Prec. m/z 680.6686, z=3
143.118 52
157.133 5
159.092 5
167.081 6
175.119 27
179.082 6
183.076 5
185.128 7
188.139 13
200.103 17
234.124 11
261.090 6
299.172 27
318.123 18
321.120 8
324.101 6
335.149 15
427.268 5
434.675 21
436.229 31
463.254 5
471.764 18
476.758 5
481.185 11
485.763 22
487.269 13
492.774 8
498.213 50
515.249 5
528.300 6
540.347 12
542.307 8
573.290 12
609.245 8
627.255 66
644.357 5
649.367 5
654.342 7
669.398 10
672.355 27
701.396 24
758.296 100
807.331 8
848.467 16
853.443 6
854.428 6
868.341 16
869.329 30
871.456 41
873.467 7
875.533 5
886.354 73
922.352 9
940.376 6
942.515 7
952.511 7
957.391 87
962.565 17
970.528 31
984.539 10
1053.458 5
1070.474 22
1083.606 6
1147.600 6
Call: [Carbamidomethyl]-IQKLESDVLAQMEYC[Carbamidomethyl]R, probability 0.70
Explained peaks: {"y5": 758.296, "y7": 957.391, "y6": 886.354, "y4": 627.255, "a1": 143.118, "y3": 498.213, "b7": 871.456, "b8": 970.528, "b7(2+)": 436.229, "y6-NH3": 869.329, "b2": 299.172, "y1": 175.119, "b8(2+)": 485.763, "y8": 1070.474, "y6-H2O(2+)": 434.675, "y2-NH3": 318.123, "internal-AQ": 200.103, "y6-H2O": 868.341, "y2": 335.149, "b4": 540.347, "y3-NH3": 481.185, "b5": 669.398, "b9(2+)": 542.307, "y4-H2O": 609.245, "b8-H2O": 952.511, "internal-LA": 185.128, "b7-NH3": 854.428, "internal-YC[Carbamidomethyl]": 324.101, "b9": 1083.606, "internal-ME": 261.090, "y7-NH3": 940.376, "internal-LA-CO": 157.133, "y8-NH3": 1053.458, "b3": 427.268, "b8-H2O(2+)": 476.758}

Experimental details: Sample species: Sus scrofa domesticus. Experimental condition: material: decellularized heart extracellular matrix hydrogel. The digestion used trypsin. Spectra were acquired by HCD fragmentation; the instrument was Q Exactive HF.